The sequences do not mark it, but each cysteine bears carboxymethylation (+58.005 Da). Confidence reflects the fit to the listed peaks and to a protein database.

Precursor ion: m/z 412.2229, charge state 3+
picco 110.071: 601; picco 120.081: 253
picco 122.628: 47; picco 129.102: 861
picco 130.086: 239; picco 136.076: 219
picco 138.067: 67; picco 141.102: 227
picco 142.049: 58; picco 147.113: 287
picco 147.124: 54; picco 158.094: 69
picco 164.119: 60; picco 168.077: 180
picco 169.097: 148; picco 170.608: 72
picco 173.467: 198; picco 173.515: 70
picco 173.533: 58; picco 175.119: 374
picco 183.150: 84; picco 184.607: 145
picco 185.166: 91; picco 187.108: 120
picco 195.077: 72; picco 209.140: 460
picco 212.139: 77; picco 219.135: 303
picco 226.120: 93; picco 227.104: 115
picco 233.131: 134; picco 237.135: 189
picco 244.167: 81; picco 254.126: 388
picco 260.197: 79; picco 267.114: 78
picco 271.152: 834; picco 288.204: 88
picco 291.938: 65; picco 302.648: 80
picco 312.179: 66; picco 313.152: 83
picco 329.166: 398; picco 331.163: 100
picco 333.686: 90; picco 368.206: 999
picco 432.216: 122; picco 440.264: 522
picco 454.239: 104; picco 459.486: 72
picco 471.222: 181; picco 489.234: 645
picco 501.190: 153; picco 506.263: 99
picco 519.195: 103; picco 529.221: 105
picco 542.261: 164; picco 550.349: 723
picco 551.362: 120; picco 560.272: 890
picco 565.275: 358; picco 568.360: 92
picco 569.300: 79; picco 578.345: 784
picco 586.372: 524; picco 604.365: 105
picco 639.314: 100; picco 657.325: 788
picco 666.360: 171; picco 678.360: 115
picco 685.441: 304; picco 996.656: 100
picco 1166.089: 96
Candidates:
1. NRPPLPAGTN(-17.03)SK (confidence 0.70)
Precursor neutral mass: 1233.647 Da
Assignments:
b(3): 368.206
y(6): 560.272
y(1)-H2O: 129.102
b(2): 271.152
y(7): 657.325
b(5): 578.345
a(5): 550.349
y(5): 489.234
y(7)²⁺: 329.166
b(2)-NH3: 254.126
y(1): 147.113
y(1)-NH3: 130.086
int PA-CO: 141.102
y(5)-H2O: 471.222
y(6)-H2O: 542.261
int PA: 169.097
b(3)²⁺: 184.607
b(4)²⁺: 233.131
y(4): 432.216
y(3): 331.163
y(7)-H2O: 639.314
int PAG: 226.120
y(3)-H2O: 313.152

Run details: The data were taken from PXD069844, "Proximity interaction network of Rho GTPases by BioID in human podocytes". The sample was prepared from Homo sapiens. Sample details: material: immortalized podocytes, streptavidin pulldown; treatment: BioID bait Rac1; genotype: nucleotide-free mutant. Enzyme used for proteolysis: trypsin. The experiment used Orbitrap Fusion as its mass spectrometer.